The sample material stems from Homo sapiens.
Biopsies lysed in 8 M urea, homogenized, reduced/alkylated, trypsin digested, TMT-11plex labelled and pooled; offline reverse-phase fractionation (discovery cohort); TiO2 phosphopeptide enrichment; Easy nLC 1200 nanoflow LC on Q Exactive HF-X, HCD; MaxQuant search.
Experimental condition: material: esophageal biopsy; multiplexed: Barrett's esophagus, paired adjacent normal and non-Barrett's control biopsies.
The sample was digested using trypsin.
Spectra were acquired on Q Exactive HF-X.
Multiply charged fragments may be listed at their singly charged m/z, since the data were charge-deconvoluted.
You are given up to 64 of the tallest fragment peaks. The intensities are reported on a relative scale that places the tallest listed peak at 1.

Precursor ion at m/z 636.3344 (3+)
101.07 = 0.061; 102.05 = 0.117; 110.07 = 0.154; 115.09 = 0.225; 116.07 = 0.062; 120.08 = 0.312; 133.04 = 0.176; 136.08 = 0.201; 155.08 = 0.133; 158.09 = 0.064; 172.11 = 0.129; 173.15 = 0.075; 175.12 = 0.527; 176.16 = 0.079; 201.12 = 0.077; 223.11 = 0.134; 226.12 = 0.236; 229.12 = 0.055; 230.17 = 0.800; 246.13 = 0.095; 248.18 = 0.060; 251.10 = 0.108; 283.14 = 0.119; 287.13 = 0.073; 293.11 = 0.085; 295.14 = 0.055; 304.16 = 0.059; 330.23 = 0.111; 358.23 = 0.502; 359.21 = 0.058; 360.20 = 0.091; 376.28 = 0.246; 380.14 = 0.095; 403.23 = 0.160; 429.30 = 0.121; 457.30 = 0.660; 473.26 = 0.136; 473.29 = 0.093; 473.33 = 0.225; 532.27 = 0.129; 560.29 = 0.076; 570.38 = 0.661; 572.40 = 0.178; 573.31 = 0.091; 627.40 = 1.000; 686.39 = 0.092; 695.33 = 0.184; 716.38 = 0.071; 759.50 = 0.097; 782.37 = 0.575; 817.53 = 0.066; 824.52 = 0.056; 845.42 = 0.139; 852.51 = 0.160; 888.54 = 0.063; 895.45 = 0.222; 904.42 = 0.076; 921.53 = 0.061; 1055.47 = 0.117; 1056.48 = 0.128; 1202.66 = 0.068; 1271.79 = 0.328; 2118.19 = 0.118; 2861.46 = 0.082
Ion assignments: 175.12 y1 +R | 304.16 y2 +E | 403.23 y3 +V | 532.27 y4 +E | 695.33 y5 +Y | 782.37 y6 +S | 895.45 y7 +L | 358.23 b1 +(tmt)-Q | 457.30 b2 +V | 570.38 b3 +L | 627.40 b4 +G | 852.51 b6 +PQ | 158.09 y1-NH3 | 287.13 y2-NH3 | 330.23 a1 | 429.30 a2 | 824.52 a6 | 155.08 int GP | 201.12 int LS | 223.11 int SY-CO | 226.12 int PQ | 229.12 int EV | 251.10 int SY | 283.14 int GPQ | 293.11 int YE | 380.14 int SYE | 101.07 immonium Q | 102.05 immonium E | 133.04 immonium C(cam) | 136.08 immonium Y | 230.17 whole tag
Candidates, best first:
  (tmt)-QVLGPQC(cam)LSYEVER (confidence 0.99)
Formula: C80[13C]4H136N21[15N]O26S; Share of listed intensity explained: 66%; Bond coverage: 12 of 13; Source protein: Protein-arginine deiminase type-1 (PADI1, Q9ULC6); Location: 227-240; Taxon: Homo sapiens